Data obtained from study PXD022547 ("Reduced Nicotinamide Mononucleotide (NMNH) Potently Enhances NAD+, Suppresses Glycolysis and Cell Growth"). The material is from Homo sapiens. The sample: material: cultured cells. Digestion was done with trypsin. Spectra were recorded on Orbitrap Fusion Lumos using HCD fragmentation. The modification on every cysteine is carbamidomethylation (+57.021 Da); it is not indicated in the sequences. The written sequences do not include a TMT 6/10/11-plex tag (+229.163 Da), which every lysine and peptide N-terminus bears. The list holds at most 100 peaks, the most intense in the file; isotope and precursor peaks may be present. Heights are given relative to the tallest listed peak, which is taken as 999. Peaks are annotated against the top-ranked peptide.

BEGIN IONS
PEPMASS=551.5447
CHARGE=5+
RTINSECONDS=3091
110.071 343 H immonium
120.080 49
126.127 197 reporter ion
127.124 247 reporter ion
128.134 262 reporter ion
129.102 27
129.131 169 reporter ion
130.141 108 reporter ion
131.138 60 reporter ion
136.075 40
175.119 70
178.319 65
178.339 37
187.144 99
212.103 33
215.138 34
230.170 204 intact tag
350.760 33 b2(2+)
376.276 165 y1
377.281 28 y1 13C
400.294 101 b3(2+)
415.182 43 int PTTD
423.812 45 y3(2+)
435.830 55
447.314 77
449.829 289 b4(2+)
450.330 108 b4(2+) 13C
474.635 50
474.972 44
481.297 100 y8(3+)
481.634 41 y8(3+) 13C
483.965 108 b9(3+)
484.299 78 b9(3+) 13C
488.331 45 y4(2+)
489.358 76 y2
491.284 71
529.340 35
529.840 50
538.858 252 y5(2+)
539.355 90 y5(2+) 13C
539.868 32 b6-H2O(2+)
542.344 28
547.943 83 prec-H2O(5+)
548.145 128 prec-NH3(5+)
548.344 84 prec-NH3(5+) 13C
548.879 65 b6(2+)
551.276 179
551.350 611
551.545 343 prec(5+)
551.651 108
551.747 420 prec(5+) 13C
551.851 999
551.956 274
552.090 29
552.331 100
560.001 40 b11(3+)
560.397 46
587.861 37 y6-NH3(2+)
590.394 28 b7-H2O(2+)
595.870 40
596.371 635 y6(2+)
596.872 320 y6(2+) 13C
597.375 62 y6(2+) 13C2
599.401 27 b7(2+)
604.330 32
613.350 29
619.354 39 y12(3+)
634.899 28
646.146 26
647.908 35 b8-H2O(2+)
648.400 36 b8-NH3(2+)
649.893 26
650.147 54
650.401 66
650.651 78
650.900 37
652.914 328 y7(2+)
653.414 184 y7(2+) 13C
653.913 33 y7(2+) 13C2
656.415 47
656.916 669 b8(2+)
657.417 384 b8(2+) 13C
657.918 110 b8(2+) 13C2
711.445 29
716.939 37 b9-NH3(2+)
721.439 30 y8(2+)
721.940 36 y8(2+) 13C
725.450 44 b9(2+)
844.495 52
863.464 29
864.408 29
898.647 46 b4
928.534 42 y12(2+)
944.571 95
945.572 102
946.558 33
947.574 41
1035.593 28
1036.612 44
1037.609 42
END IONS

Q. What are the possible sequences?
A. LKVVPTTDHIDTEKLK
Confidence: high, 99%